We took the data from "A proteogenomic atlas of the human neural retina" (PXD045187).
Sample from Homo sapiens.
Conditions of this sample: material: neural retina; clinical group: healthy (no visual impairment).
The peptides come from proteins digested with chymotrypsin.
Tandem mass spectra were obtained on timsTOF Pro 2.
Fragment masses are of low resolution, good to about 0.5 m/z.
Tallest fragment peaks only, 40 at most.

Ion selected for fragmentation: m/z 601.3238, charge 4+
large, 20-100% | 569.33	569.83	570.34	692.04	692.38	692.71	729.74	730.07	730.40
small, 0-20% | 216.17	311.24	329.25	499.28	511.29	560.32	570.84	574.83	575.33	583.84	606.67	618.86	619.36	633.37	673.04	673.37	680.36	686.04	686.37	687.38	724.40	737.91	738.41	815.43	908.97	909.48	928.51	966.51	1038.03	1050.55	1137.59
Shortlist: no confident match